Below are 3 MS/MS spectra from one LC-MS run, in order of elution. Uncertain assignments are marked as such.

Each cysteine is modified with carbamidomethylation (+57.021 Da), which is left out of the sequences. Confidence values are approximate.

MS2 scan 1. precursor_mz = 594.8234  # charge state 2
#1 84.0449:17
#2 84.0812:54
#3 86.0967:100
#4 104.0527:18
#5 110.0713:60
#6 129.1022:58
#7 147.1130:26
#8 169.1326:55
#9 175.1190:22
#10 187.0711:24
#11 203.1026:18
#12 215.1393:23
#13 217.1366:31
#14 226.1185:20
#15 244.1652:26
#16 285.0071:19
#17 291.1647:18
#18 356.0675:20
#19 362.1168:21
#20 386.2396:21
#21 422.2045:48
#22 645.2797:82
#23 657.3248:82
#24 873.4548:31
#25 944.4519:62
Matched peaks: none
Rank 1: none found

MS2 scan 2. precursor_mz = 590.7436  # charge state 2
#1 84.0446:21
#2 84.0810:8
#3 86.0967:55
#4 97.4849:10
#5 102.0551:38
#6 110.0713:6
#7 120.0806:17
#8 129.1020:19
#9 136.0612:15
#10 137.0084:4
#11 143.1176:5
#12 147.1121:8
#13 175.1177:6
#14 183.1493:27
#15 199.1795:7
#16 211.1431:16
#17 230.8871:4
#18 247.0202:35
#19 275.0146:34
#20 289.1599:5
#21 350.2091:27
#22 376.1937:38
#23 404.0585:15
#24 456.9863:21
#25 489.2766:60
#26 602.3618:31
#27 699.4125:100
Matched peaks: none
Rank 1: unidentified

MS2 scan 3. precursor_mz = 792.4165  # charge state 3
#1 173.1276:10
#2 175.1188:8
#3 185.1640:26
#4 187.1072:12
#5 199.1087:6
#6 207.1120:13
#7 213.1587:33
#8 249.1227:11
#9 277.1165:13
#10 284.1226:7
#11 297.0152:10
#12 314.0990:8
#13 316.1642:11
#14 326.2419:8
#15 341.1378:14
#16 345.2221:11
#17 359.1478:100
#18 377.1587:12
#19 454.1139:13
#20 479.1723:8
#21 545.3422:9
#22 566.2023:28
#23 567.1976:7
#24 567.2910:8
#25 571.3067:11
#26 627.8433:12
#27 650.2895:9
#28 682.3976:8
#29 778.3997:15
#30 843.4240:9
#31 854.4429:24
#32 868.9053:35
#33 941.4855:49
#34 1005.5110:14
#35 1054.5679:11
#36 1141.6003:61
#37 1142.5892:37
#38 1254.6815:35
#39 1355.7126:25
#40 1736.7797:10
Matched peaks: none
Rank 1: not identified

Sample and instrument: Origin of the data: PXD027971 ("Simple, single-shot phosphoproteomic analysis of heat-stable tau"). Organisms in this study: Macaca mulatta and Rattus norvegicus. Proteolytic enzyme: trypsin. Data acquired on Q Exactive.